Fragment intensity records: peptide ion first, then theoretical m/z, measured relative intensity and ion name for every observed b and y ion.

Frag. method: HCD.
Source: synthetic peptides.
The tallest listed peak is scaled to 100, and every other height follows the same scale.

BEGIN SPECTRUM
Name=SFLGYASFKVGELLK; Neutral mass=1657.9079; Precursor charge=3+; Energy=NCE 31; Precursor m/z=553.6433
Peak m/z | Intensity | annotation
147.11 | 19 | y_1
235.11 | 57 | b_2
260.20 | 12 | y_2
348.19 | 3 | b_3
373.28 | 7 | y_3
393.76 | 1 | y_7++
405.21 | 4 | b_4
467.29 | 3 | y_8++
502.32 | 2 | y_4
510.81 | 11 | y_9++
546.33 | 22 | y_10++
559.34 | 16 | y_5
627.86 | 20 | y_11++
639.31 | 2 | b_6
656.37 | 100 | y_12++
658.41 | 18 | y_6
712.91 | 94 | y_13++
786.51 | 15 | y_7
933.58 | 11 | y_8
1020.61 | 20 | y_9
1091.65 | 12 | y_10
1311.73 | 1 | y_12
END SPECTRUM

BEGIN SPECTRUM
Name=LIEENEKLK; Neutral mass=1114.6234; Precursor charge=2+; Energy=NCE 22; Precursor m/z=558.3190
Peak m/z | Intensity | annotation
147.11 | 9 | y_1
227.18 | 45 | b_2
260.20 | 5 | y_2
356.22 | 7 | b_3
388.29 | 4 | y_3
445.23 | 36 | y_7++
485.26 | 3 | b_4
501.78 | 25 | y_8++
517.33 | 1 | y_4
631.38 | 8 | y_5
728.35 | 4 | b_6
760.42 | 17 | y_6
856.44 | 3 | b_7
889.46 | 100 | y_7
969.53 | 11 | b_8
1002.55 | 5 | y_8
END SPECTRUM

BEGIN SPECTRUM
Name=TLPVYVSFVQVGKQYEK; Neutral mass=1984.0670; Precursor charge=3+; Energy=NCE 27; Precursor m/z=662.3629
Peak m/z | Intensity | annotation
147.11 | 4 | y_1
215.14 | 17 | b_2
656.85 | 11 | y_11++
706.38 | 11 | y_12++
752.39 | 7 | y_6
787.91 | 62 | y_13++
837.45 | 13 | y_14++
851.46 | 5 | y_7
885.97 | 100 | y_15++
979.52 | 3 | y_8
1078.59 | 3 | y_9
1312.69 | 4 | y_11
END SPECTRUM

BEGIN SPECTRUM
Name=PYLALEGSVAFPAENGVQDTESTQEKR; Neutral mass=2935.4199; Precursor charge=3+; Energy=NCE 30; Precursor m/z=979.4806
Peak m/z | Intensity | annotation
175.12 | 22 | y_1
261.12 | 100 | b_2
303.21 | 19 | y_2
374.21 | 77 | b_3
432.26 | 11 | y_3
445.24 | 66 | b_4
489.75 | 5 | y_8++
558.33 | 25 | b_5
560.32 | 5 | y_4
611.29 | 5 | y_10++
661.36 | 5 | y_5
687.37 | 27 | b_6
744.39 | 3 | b_7
746.36 | 12 | y_13++
748.39 | 28 | y_6
810.88 | 5 | y_14++
831.42 | 12 | b_8
846.40 | 8 | y_15++
877.44 | 17 | y_7
894.92 | 69 | y_16++
930.49 | 9 | b_9
968.46 | 31 | y_17++
978.49 | 39 | y_8
1001.53 | 17 | b_10
1003.97 | 23 | y_18++
1093.51 | 31 | y_9
1125.54 | 17 | y_21++
1148.60 | 8 | b_11
1190.06 | 12 | y_22++
1221.57 | 41 | y_10
1246.60 | 11 | y_23++
1282.12 | 9 | y_24++
1316.69 | 5 | b_13
1377.66 | 12 | y_12
1491.70 | 12 | y_13
1788.84 | 5 | y_16
END SPECTRUM

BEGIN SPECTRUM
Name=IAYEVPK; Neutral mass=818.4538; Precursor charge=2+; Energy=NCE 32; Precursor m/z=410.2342
Peak m/z | Intensity | annotation
147.11 | 7 | y_1
185.13 | 12 | b_2
244.17 | 100 | y_2
318.17 | 1 | y_5++
343.23 | 13 | y_3
472.28 | 6 | y_4
635.34 | 24 | y_5
706.38 | 29 | y_6
END SPECTRUM

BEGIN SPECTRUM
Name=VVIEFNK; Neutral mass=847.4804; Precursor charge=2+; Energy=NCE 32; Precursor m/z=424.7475
Peak m/z | Intensity | annotation
147.11 | 12 | y_1
199.14 | 39 | b_2
261.16 | 49 | y_2
408.22 | 64 | y_3
537.27 | 43 | y_4
650.35 | 100 | y_5
749.42 | 22 | y_6
END SPECTRUM

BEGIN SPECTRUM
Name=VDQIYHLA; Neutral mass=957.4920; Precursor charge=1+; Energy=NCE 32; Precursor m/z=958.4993
Peak m/z | Intensity | annotation
203.14 | 3 | y_2
215.10 | 8 | b_2
340.20 | 75 | y_3
343.16 | 100 | b_3
456.25 | 38 | b_4
503.26 | 23 | y_4
616.35 | 3 | y_5
619.31 | 21 | b_5
744.40 | 4 | y_6
756.37 | 61 | b_6
859.43 | 2 | y_7
869.45 | 25 | b_7
END SPECTRUM

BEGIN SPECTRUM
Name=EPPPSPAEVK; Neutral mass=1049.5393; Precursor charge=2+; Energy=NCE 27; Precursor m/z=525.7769
Peak m/z | Intensity | annotation
147.11 | 4 | y_1
227.10 | 4 | b_2
246.18 | 7 | y_2
364.20 | 4 | y_7++
412.73 | 100 | y_8++
461.26 | 7 | y_9++
543.31 | 10 | y_5
630.35 | 5 | y_6
727.40 | 32 | y_7
824.45 | 52 | y_8
END SPECTRUM

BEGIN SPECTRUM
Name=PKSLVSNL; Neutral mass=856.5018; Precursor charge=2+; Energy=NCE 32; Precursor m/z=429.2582
Peak m/z | Intensity | annotation
132.10 | 100 | y_1
226.15 | 78 | b_2
246.14 | 35 | y_2
263.17 | 7 | b_5++
306.69 | 9 | b_6++
313.19 | 45 | b_3
333.18 | 15 | y_3
363.71 | 9 | b_7++
380.73 | 4 | y_7++
426.27 | 45 | b_4
432.25 | 2 | y_4
525.34 | 80 | b_5
545.33 | 4 | y_5
612.37 | 38 | b_6
726.41 | 44 | b_7
760.46 | 19 | y_7
END SPECTRUM